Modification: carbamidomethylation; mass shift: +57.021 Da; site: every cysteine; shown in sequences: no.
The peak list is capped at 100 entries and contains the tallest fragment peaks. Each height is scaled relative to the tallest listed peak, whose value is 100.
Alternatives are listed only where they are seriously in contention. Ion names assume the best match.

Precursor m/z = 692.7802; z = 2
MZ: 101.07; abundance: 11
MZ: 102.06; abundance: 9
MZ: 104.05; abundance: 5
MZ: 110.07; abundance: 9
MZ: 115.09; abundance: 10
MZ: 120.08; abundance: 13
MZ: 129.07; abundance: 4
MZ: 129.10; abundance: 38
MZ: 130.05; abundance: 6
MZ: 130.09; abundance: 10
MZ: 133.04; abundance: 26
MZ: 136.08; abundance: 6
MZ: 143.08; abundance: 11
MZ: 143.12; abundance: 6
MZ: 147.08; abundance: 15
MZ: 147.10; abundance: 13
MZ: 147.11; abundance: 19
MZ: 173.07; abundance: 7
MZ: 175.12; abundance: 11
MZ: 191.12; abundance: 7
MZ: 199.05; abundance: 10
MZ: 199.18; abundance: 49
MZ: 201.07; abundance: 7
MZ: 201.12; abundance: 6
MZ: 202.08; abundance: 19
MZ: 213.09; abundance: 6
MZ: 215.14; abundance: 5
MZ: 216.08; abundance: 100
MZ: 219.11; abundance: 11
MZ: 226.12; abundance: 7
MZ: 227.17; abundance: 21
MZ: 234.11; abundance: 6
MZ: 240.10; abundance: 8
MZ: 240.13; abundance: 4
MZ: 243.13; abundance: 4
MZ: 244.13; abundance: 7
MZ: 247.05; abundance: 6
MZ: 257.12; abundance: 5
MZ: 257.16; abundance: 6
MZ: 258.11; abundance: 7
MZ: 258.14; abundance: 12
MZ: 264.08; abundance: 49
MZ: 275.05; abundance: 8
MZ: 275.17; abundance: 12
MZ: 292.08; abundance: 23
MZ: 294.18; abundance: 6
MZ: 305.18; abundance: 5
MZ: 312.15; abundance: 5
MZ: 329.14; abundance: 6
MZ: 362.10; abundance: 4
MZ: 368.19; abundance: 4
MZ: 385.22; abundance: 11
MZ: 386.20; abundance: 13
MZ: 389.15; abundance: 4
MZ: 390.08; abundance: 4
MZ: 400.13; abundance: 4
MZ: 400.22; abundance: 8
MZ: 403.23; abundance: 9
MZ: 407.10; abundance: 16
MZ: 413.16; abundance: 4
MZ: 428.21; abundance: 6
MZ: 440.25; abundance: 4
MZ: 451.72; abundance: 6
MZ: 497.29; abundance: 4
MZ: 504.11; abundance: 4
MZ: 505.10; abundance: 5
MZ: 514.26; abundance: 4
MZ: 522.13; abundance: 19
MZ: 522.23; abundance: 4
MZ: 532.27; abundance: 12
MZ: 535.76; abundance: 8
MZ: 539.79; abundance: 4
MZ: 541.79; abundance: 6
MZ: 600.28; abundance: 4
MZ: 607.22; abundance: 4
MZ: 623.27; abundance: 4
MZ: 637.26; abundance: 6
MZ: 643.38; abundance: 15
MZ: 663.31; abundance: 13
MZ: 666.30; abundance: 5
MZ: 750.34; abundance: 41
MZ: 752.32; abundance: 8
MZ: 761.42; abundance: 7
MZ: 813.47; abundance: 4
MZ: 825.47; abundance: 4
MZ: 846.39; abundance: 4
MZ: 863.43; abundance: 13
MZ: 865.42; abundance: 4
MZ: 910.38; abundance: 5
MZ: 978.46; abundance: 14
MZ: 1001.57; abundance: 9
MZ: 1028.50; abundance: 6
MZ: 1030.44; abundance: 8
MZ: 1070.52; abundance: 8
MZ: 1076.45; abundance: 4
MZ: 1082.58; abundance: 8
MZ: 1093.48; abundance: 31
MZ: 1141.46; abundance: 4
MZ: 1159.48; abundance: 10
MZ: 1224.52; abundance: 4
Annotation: y(1) = 147.11, y(2) = 275.17, y(3) = 403.23, y(4) = 532.27, y(5) = 663.31, y(6) = 750.34, y(7) = 863.43, y(8) = 978.46, y(9) = 1093.48, y(10) = 1224.52, b(2) = 292.08, b(3) = 407.10, b(4) = 522.13, y(1)-H2O = 129.10, y(1)-NH3 = 130.09, y(2)-H2O = 257.16, y(2)-NH3 = 258.14, y(3)-H2O = 385.22, y(3)-NH3 = 386.20, y(4)-H2O = 514.26, y(9)-NH3 = 1076.45, a(1) = 133.04, a(2) = 264.08, int MDD = 362.10, int MEQ = 389.15, Q immonium = 101.07, E immonium = 102.06, M immonium = 104.05
Proposed peptides:
- CMDDLSMEQQK - 0.99
Formula: C53H89N15O22S3
Theoretical neutral mass: 1383.5469 Da
Precursor mass error: -0.7 ppm
Observed mass: 1383.546 Da
Order taken from the database: none
Likely co-fragmented peptide: AAEGVKPVDKPDVQPQLGTK, 3+, precursor 693.05. Ions: b(2) = 143.08, y(3) = 305.18, b(4) = 329.14, b(5) = 428.21, y(6) = 643.38, y(10) = 1082.58

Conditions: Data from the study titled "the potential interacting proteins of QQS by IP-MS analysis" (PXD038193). Derived from Arabidopsis thaliana. The sample: material: anthers; time: flower stage 12-15; genotype: QQS overexpression (35S:QQS-GFP); extract: anti-GFP immunoprecipitation. Proteins were proteolysed with trypsin. Tandem mass spectra were obtained on LTQ by means of HCD fragmentation.